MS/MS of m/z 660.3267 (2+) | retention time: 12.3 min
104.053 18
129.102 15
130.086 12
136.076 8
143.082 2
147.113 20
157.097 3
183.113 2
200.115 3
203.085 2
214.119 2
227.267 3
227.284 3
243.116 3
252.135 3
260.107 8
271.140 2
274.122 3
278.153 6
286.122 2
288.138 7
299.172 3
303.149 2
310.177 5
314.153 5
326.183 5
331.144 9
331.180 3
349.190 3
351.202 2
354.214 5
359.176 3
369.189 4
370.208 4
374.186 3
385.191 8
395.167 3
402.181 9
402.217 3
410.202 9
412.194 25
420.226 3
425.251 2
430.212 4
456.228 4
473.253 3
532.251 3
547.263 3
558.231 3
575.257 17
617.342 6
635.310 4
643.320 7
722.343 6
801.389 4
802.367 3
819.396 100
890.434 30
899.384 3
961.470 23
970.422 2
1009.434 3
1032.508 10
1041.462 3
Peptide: VGMAAAPSGASTGSR (prob. 99%)
Modified residues: none
Monoisotopic mass: 1318.6299 Da
Precursor error: +6.7 ppm
Neutral mass: 1318.639 Da
Termini: one end was not made by the enzyme
Residues whose order the peaks leave open: V1-G2, G9-R15
Interpreted peaks:
- Imm-M, 104.053
- a2, 129.102
- AA internal, 143.082
- b2, 157.097
- MA internal, 203.085
- AAA internal, 214.119
- GMA internal, 260.107
- MAA internal, 274.122
- b3, 288.138
- GMAA internal, 331.144
- a4, 331.180
- b4, 359.176
- a5, 402.217
- y9 2+, 410.202
- b5, 430.212
- y7, 635.310
- y8, 722.343
- y9-H2O, 801.389
- y9-NH3, 802.367
- y9, 819.396
- y10, 890.434
- y11, 961.470
- y12, 1032.508

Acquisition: The digest was prepared with trypsin. Fragmentation = HCD.